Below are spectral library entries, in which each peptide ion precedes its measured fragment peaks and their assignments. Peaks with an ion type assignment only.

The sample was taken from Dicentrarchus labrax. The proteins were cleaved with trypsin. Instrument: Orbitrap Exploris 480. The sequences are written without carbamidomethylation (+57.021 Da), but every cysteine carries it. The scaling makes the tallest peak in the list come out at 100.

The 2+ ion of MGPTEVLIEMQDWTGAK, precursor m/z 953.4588
129.1025: 75% = y1-H2O
130.0869: 12% = y1-NH3
147.1131: 23% = y1
155.0818: 12% = int GP
159.0916: 16% = imm W
171.1133: 28% = int PT-CO
181.0973: 18% = int PT-H2O
199.1080: 17% = int PT
201.1255: 14% = y2-NH3
238.1192: 25% = int GPT-H2O
256.1299: 13% = int GPT
275.1725: 20% = y3
286.1218: 12% = b3
310.1399: 13% = int PTE-H2O
328.1511: 24% = int PTE
369.1597: 16% = b4-H2O
376.2211: 26% = y4
385.1735: 14% = int GPTE
427.2207: 22% = int PTEV
498.2007: 23% = b5-H2O
516.2133: 21% = b5
540.3037: 10% = int PTEVL
562.3004: 32% = y5
597.2703: 16% = b6-H2O
615.2816: 21% = b6
677.3270: 22% = y6
710.3594: 10% = b7-H2O
728.3668: 21% = b7
805.3812: 24% = y7
936.4249: 47% = y8
1047.4590: 10% = y9-H2O
1065.4692: 89% = y9
1178.5547: 89% = y10
1291.6379: 100% = y11
1390.7052: 47% = y12
1519.7513: 19% = y13
Confidence: confident